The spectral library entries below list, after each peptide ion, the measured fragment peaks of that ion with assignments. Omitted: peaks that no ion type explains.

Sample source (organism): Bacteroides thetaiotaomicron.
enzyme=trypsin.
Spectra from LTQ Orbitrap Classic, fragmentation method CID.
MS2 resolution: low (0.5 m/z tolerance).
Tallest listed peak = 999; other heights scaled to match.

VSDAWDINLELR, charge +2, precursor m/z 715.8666
288.33:159 <y2>
373.11:90 <b4>
417.34:257 <y3>
529.82:105 <y8++>
530.53:172 <y4>
559.29:70 <b5>
644.47:257 <y5>
645.55:79 <y5 isotope>
674.28:106 <b6>
675.10:55 <b6 isotope>
707.00:291 <prec-H2O++>
757.55:240 <y6>
769.31:122 <b7-H2O>
787.53:170 <b7>
788.49:106 <b7 isotope>
872.63:999 <y7>
873.61:87 <y7 isotope>
1014.48:50 <b9>
1041.67:71 <y8-NH3>
1058.55:411 <y8>
1143.69:117 <b10>
1244.73:56 <y10>
1256.70:59 <b11>
Reliability: 99%

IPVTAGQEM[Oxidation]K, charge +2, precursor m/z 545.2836
183.12:32 <a2>
211.21:79 <b2>
294.26:63 <y2>
310.22:44 <b3>
411.23:43 <b4>
440.30:44 <y8++>
464.32:23 <b5-H2O>
488.99:999 <y9++>
536.59:360 <prec-H2O++>
608.36:207 <y5>
609.36:28 <y5 isotope>
679.38:187 <y6>
680.46:43 <y6 isotope>
780.41:443 <y7>
781.43:92 <y7 isotope>
796.42:70 <b8>
797.49:27 <b8 isotope>
879.44:252 <y8>
880.45:66 <y8 isotope>
943.48:30 <b9>
976.63:53 <y9>
977.49:23 <y9 isotope>
Reliability: 99%